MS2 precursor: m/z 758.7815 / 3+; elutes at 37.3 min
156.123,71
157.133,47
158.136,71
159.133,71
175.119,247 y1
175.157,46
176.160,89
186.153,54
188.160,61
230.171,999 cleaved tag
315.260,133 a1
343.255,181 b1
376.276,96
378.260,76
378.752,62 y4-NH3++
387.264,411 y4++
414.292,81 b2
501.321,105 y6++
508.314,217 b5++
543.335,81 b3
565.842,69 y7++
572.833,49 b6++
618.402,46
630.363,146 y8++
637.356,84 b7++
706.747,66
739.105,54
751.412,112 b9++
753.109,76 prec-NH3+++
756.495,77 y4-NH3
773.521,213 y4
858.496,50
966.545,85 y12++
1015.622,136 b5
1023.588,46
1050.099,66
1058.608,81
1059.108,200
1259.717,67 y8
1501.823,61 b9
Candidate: [+229.1629]-IAEK[+229.1629]DEEIDQLK[+229.1629]R
Chance of being right: 99%
Mods: a TMT 6/10/11-plex tag on the N-terminus, a TMT 6/10/11-plex tag on K4 and a TMT 6/10/11-plex tag on K12; Molecular formula: C91[13C]12H175N22[15N]3O31; Precursor mass error: +1.2 ppm; Bond coverage: 8 of 12; Measured neutral mass: 2273.323 Da; Order not shown by the fragments: K4-D5, I8-D9, Q10-K12

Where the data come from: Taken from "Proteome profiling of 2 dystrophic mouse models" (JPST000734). In terms of species, the sample is from Mus musculus. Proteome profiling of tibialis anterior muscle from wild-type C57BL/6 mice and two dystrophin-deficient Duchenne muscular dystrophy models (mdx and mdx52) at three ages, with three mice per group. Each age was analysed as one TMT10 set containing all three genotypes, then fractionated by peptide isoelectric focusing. Enzyme used for proteolysis: trypsin. MS2 spectra: HCD, acquired on Q Exactive.